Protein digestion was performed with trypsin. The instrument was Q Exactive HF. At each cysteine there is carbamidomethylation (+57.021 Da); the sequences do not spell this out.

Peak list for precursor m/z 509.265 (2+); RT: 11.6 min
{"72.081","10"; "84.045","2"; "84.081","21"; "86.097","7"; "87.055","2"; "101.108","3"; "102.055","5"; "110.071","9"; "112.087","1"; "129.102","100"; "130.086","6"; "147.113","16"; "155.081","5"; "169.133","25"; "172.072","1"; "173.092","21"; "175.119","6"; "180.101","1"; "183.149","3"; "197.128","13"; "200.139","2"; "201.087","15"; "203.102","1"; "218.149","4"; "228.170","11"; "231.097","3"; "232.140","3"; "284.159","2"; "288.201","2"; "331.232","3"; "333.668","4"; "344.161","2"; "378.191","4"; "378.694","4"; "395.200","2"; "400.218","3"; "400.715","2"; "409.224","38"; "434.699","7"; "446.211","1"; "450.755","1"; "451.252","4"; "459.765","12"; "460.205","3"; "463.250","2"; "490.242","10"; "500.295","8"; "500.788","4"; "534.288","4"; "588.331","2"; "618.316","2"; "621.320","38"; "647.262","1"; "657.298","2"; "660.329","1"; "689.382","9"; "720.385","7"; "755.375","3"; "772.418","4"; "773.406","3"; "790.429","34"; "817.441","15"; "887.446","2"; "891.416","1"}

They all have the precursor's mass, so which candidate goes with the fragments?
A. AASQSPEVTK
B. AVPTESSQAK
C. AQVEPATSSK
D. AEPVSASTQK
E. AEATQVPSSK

D
Matched b and y ions per candidate: 1 for A, 2 for B, 1 for C, 8 for D and 4 for E.

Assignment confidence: 0.99
Peak annotations: 147.113 (y1 +K), 463.250 (y4 +STQ), 534.288 (y5 +A), 621.320 (y6 +S), 720.385 (y7 +V), 817.441 (y8 +P), 409.224 (y8²⁺), 201.087 (b2 +AE), 129.102 (y1-H2O), 130.086 (y1-NH3), 400.218 (y8-H2O²⁺), 400.715 (y8-NH3²⁺), 173.092 (a2), 284.159 (internal PVS), 72.081 (immonium V), 84.045 (immonium E-H2O), 84.081 (immonium K-NH3), 101.108 (immonium K), 102.055 (immonium E)